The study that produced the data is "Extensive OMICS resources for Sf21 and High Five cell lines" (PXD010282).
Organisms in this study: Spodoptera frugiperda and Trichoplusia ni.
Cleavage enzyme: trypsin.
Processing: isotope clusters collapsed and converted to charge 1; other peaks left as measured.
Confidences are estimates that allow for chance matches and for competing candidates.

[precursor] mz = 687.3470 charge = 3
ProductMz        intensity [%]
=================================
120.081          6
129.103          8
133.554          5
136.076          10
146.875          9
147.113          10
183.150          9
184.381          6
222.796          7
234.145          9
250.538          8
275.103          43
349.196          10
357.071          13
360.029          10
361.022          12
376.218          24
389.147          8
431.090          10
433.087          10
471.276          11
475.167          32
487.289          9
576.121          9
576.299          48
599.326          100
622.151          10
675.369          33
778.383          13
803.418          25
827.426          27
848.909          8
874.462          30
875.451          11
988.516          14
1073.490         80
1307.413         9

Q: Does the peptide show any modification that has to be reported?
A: Negative.

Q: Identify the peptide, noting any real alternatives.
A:
#1 SRQVQPMMDLAQVAEAASK (prob. 99%)

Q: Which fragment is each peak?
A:
- y(1)-H2O, 129.103
- y(1), 147.113
- y(2), 234.145
- y(4), 376.218
- b(4), 471.276
- PMMD internal, 475.167
- y(6), 576.299
- b(5), 599.326
- y(7), 675.369
- b(14)^2, 778.383
- y(8), 803.418
- b(7), 827.426
- y(9), 874.462
- b(9), 1073.490

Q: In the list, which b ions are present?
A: b4, b5, b7, b9 and b14.

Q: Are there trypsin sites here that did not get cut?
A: The count is 1, after R2.

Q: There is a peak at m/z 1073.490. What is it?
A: What appears at m/z 1073.490 is b(9), namely the first 9 residues (SRQVQPMMD), charge 1+.